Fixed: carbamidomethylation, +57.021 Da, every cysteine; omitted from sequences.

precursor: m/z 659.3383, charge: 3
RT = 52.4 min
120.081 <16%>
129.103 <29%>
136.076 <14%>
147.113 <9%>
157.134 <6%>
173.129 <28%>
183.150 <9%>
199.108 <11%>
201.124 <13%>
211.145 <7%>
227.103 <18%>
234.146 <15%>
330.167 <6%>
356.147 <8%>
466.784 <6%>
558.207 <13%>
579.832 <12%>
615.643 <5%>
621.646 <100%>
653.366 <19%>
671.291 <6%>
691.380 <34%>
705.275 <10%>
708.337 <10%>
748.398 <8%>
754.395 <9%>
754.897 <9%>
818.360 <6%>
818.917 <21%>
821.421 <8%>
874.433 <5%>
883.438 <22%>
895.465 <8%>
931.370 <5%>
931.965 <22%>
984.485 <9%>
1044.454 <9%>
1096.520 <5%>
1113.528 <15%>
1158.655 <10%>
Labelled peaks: 147.113 y1+, 234.146 y2+, 691.380 y6+, 466.784 y8++, 1158.655 y10+, 579.832 y10++, 653.366 y11++, 754.395 y13++, 818.917 y14++, 883.438 y15++, 931.965 y16++, 621.646 y16+++, 211.145 b2+, 671.291 b6+, 818.360 b7+, 1044.454 b9+, 129.103 y1-H2O+, 874.433 y15-H2O++, 183.150 a2+, 199.108 PE-CO internal, 227.103 PE internal, 356.147 PEE internal, 558.207 PEESD internal, 705.275 PEESDF internal, 120.081 immonium F, 754.897 y13++ isotope
Peptide call: IPEESDFPEIKPNFVSK
Certainty: confident, 99%
Competing matches: none
Modifications: none
Molecular formula: C91H138N20O29
Error: -0.4 ppm
Matched intensity: 76%
Bond coverage: 10 of 16
Measured neutral mass: 1974.993 Da
Order not fixed by the main ion series: S5-D6, P8-E9, I10-K11, P12-V15

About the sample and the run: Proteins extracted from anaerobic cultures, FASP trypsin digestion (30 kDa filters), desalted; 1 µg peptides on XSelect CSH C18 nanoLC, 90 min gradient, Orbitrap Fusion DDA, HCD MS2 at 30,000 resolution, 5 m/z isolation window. Digestion was done with trypsin. Recorded with HCD fragmentation (instrument: Orbitrap Fusion Lumos).